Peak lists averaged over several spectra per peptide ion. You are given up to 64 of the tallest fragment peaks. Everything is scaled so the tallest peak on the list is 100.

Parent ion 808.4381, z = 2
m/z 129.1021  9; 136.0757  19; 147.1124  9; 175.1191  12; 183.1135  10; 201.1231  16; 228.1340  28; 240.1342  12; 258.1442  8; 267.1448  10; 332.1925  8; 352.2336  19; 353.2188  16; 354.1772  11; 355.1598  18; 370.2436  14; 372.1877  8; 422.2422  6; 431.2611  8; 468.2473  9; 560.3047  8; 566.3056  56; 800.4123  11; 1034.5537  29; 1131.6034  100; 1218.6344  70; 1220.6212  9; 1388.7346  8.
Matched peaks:
147.11 → y1 +K
332.19 → y3 +GQ
431.26 → y4 +V
560.30 → y5 +E
1034.55 → y9
1131.60 → y10 +P
566.31 → y10^2
1218.63 → y11 +S
1388.73 → y13 +GI
228.13 → b2 +LN
129.10 → y1-18
258.14 → y2-17
267.14 → b3-18
468.25 → b5-17
183.11 → internal IS-18
201.12 → internal IS
372.19 → internal NGIS
136.08 → immonium Y
Rank 1: LNGISPPYTIEVGQK (confidence 0.99)
Chemical formula: C73H118N18O23
Monoisotopic mass: 1614.8617 Da
Species: Escherichia coli
Residues whose order the peaks leave open: L1-N2, G3-I4, P7-I10, G13-Q14

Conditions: The sample was prepared from Escherichia coli. The peptide ions were fragmented by HCD.